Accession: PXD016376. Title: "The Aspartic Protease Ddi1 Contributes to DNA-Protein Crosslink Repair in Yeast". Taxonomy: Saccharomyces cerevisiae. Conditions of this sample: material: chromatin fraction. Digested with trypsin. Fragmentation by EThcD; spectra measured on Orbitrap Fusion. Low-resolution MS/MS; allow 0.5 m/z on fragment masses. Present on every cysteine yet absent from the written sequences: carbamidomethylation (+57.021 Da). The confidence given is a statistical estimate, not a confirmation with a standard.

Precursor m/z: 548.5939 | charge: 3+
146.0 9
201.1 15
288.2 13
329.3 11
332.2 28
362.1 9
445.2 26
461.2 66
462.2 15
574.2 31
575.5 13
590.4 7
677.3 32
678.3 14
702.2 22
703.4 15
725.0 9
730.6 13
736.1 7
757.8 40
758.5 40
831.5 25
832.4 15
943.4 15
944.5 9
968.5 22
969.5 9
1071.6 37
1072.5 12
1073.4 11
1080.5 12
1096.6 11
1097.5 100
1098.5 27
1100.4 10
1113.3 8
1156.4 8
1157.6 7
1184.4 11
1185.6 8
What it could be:
1. KWESEHEQEVSQK, very high
Theoretical neutral mass: 1642.7587 Da
Intensity explained: 64%
Bonds covered: 10 of 12
Order taken from the database: E3-S4, S11-Q12
Fragment assignments:
146.0 9 c1
201.1 15 ?
288.2 13 ?
329.3 11 ?
332.2 28 c2
362.1 9 y3
445.2 26 z4
461.2 66 c3 or y4
462.2 15 ?
574.2 31 z5
575.5 13 ?
590.4 7 y5
677.3 32 c5
678.3 14 ?
702.2 22 z6
703.4 15 ?
725.0 9 ?
730.6 13 ?
736.1 7 ?
757.8 40 c12^2
758.5 40 y12^2
831.5 25 z7
832.4 15 ?
943.4 15 c7
944.5 9 ?
968.5 22 z8
969.5 9 ?
1071.6 37 c8
1072.5 12 ?
1073.4 11 ?
1080.5 12 ?
1096.6 11 ?
1097.5 100 z9
1098.5 27 ?
1100.4 10 ?
1113.3 8 ?
1156.4 8 ?
1157.6 7 ?
1184.4 11 ?
1185.6 8 ?